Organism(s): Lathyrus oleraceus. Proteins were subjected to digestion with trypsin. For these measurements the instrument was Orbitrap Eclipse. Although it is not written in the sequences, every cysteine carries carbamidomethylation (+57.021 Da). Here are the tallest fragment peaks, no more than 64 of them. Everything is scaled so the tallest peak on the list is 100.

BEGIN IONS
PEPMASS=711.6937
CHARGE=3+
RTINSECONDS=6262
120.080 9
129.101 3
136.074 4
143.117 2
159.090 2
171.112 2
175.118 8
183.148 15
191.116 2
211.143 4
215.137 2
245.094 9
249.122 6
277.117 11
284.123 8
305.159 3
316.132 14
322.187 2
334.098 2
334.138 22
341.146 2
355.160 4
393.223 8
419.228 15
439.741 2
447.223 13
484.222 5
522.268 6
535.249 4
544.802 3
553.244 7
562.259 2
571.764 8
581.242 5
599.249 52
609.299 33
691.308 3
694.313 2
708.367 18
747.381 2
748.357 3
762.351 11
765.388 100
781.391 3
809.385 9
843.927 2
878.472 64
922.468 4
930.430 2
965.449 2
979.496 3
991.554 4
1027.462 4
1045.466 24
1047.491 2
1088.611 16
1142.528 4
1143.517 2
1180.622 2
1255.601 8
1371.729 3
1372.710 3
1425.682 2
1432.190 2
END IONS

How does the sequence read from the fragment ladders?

For precursor m/z 711.6937 and charge 3+: neutral mass 2132.059 Da.

y series | from C-terminus | start H2O + H+ (19.018):
y1 175.118: +156.100 = R
y2 322.187: +147.069 = F
y3 393.223: +71.036 = A
y4 522.268: +129.045 = E
y5 609.299: +87.031 = S
y6 708.367: +99.068 = V
y7 765.388: +57.021 = G
y8 878.472: +113.084 = L/I
y9 991.554: +113.082 = L/I
y10 1088.611: +97.057 = P
y? 1371.729: +283.118 = possibly P + W (order not shown)
From the last y ion up to MH+: 761.34 = a gap (residues unknown)

b series, read from the N-terminus, beginning at a proton (1.007):
b2 277.117: +276.110 = possibly E + F (order not shown)
b3 334.138: +57.021 = G
b4 447.223: +113.085 = L/I
b6 691.308: +244.085 = possibly D + E, or M(+15.99) + P (order not shown)
b7 762.351: +71.043 = A
b9 930.430: +168.079 = possibly A + P (order not shown)
b10 1045.466: +115.036 = D
b11 1142.528: +97.062 = P
b12 1255.601: +113.073 = L/I

Partial sequence: {276.110}GL{244.085}A{168.079}DPLLGVSEAFR. L stands for leucine or isoleucine, which have the same mass.

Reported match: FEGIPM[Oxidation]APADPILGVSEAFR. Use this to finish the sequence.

FE weighs 276.111, for the gap of 276.110.
PM[Oxidation] weighs 244.088, for the gap of 244.085.
PA weighs 168.090, for the gap of 168.079.
The peptide's calculated mass is 2132.061 Da.

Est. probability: 0.99
Fragment annotation:
120.080: imm F
143.117: GI-28 internal
171.112: GI internal
175.118: y1
183.148: IP-28 internal
211.143: IP internal
245.094: PM[Oxidation] internal
249.122: a2
277.117: b2
284.123: PAD internal
316.132: b3-18
322.187: y2
334.138: b3
355.160: APAD internal
393.223: y3
419.228: a4
439.741: y8^2
447.223: b4
484.222: PM[Oxidation]APA internal
522.268: y4
544.802: y10^2
599.249: PM[Oxidation]APAD internal
609.299: y5
691.308: b6
708.367: y6
747.381: y7-18
748.357: y7-17
762.351: b7
765.388: y7
843.927: y16^2
878.472: y8
930.430: b9
991.554: y9
1027.462: b10-18
1045.466: b10
1088.611: y10
1142.528: b11
1255.601: b12
1371.729: y13